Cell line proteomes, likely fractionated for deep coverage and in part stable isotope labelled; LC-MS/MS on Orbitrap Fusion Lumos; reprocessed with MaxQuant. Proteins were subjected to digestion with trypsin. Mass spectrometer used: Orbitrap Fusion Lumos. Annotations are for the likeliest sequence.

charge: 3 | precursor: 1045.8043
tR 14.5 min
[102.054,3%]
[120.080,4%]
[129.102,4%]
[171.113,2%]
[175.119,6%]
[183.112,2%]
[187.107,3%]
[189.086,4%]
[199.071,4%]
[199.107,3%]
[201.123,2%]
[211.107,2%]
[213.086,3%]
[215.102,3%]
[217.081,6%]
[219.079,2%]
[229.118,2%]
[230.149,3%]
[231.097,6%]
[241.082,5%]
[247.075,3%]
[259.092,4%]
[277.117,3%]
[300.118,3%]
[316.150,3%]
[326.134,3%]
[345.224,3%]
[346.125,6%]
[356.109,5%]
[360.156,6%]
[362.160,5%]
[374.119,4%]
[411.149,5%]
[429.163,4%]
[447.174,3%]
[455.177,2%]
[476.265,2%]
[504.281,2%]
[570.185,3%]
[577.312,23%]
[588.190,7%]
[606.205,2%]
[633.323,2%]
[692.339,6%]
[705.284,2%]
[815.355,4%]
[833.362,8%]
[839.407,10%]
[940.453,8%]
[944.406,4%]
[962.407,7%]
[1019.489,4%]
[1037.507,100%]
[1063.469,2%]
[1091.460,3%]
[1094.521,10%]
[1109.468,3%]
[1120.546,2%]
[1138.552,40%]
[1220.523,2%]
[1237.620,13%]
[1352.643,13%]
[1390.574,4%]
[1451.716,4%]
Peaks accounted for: y1 at 175.119 | y3 at 345.224 | y4 at 476.265 | y5 at 577.312 | y6 at 692.339 | y7 at 839.407 | y8 at 940.453 | y9 at 1037.507 | y10 at 1138.552 | y11 at 1237.620 | y12 at 1352.643 | y13 at 1451.716 | b2 at 259.092 | b3 at 374.119 | b5 at 606.205 | b7 at 833.362 | b8 at 962.407 | y9-H2O at 1019.489 | y10-H2O at 1120.546 | b2-H2O at 241.082 | b3-H2O at 356.109 | b5-H2O at 588.190 | b7-H2O at 815.355 | b8-H2O at 944.406 | b9-H2O at 1091.460 | b10-H2O at 1220.523 | b12-NH3^2 at 705.284 | a1 at 102.054 | a2 at 231.097 | a3 at 346.125 | internal GL at 171.113 | internal VT-H2O at 183.112 | internal VD-CO at 187.107 | internal TS at 189.086 | internal SE-H2O at 199.071 | internal TP at 199.107 | internal VT at 201.123 | internal VE-H2O at 211.107 | internal VD at 215.102 | internal SE at 217.081 | internal DM-CO at 219.079 | internal VE at 229.118 | internal TK at 230.149 | internal DM at 247.075 | internal EF at 277.117 | internal DVT at 316.150 | internal ETSE at 447.174 | internal KVEF at 504.281 | F immonium at 120.080
Interpretation: EEDMTKVEFETSEEVDVTPTFDTMGLR
Est. probability: 99%
Could also be: none close
Modifications: none; Elemental formula: C133H207N31O52S2; Monoisotopic mass: 3134.3948 Da; Precursor error: -1.2 ppm; Backbone bonds with an ion: 17 of 26; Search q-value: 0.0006; Precursor neutral mass: 3134.391 Da